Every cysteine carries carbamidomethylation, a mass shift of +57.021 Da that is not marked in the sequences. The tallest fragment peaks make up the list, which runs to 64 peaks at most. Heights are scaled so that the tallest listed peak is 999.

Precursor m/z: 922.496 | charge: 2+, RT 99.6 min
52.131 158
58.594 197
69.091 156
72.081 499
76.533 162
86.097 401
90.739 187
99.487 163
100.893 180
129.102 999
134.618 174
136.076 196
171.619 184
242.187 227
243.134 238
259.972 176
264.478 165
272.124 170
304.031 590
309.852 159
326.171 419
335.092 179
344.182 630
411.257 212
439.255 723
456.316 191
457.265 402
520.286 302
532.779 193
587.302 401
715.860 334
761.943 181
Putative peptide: IETLKPEDLGLDFTPR
Confidence in the match: very likely, 90%
Mods: none
Formula: C83H134N20O27
Matched intensity: 33%
Bonds covered: 4 of 15
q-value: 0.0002
Species: Cryptococcus neoformans
Residues whose order the peaks leave open: I1-E2, K5-D12, F13-R16
Peak labels: 439.255 b4-H2O+, 344.182 b3+, 326.171 b3-H2O+, 457.265 b4+, 86.097 imm. L/I, 520.286 y4+, 243.134 b2+

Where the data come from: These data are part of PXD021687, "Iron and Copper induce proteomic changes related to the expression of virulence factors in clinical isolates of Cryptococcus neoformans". In terms of species, the sample is from Cryptococcus neoformans VNI. Sample details: strain: clinical isolate 2807 (VNI); material: cytoplasmic protein extract of yeast cells; medium: minimal medium. The digestion used trypsin. The mass spectrometer used for acquisition was Q Exactive HF.